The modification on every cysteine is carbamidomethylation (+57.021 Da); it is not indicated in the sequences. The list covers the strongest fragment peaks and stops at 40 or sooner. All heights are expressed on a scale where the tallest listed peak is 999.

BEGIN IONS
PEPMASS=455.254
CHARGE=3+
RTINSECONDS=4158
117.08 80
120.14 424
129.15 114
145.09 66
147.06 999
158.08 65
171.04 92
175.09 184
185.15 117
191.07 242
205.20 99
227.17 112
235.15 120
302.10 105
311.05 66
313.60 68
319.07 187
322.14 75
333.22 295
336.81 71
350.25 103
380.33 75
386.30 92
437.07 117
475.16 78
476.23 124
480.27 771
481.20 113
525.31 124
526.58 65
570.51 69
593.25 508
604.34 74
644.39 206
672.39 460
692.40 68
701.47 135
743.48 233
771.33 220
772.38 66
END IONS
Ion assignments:
120.14	immonium F
158.08	y1-17
171.04	b3(2+)
175.09	y1
227.17	b2-17
333.22	y3
336.81	b6(2+)
386.30	b7(2+)
480.27	y4
481.20	y4 isotope
525.31	b5
593.25	y5
672.39	b6
692.40	y6
771.33	b7
772.38	b7 isotope
Peptide call: SRPPSFVIFGTR
Assignment confidence: confident
Chemical formula: C63H98N18O16; Monoisotopic mass: 1362.7408 Da; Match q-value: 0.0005; Precursor neutral mass: 1362.740 Da

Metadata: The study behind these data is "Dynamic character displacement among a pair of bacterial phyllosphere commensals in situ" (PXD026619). Species in the dataset: Rhizobium sp. Leaf68 and Sphingomonas sp. Leaf257. Proteins were proteolysed with trypsin. Fragmentation: HCD; instrument: Orbitrap Fusion. Fragment tolerance: 0.5 m/z.